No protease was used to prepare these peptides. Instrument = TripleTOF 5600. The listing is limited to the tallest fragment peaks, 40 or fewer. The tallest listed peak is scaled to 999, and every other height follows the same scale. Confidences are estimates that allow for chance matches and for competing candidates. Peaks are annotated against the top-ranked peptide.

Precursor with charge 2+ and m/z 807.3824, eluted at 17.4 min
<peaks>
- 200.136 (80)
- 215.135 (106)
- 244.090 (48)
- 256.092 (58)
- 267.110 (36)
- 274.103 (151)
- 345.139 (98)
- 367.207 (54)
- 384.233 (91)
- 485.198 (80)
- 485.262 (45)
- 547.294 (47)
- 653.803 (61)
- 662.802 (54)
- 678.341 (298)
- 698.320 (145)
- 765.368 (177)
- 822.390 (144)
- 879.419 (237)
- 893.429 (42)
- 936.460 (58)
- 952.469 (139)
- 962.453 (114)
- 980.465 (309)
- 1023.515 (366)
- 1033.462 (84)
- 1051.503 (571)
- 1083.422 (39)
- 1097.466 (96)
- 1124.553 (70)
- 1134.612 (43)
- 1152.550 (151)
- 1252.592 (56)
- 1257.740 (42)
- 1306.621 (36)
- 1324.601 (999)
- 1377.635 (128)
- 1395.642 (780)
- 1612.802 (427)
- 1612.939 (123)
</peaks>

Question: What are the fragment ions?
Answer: {"384.233": "b3 +NIR", "547.294": "b4 +Y", "678.341": "b5 +M", "765.368": "b6 +S", "822.390": "b7 +G", "879.419": "b8 +G", "980.465": "b9 +T", "1051.503": "b10 +A", "1152.550": "b11 +T", "1324.601": "b13 +GD", "662.802": "b13²⁺", "1395.642": "b14 +A", "698.320": "b14²⁺", "367.207": "b3-NH3", "962.453": "b9-H2O", "653.803": "b13-H2O²⁺", "1377.635": "b14-H2O", "200.136": "a2", "952.469": "a9", "1124.553": "a11", "256.092": "internal TGD-H2O", "274.103": "internal TGD", "345.139": "internal ATGD"}

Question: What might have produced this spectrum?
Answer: NIRYMSGGTATGDAIS
ID confidence: very strong, 99%
Runners-up: none in contention

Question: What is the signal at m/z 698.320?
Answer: The peak at m/z 698.320 is assigned to b14²⁺, which represents the first 14 residues (NIRYMSGGTATGDA), charge 2+.

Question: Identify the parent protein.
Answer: Cochlin (COCH, O43405), residues 436 to 451.

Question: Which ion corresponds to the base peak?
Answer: Ion b13 is the peak at m/z 1324.601: the first 13 residues (NIRYMSGGTATGD), charge 1+.

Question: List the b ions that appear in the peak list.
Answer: b3, b4, b5, b6, b7, b8, b9, b10, b11, b13 and b14.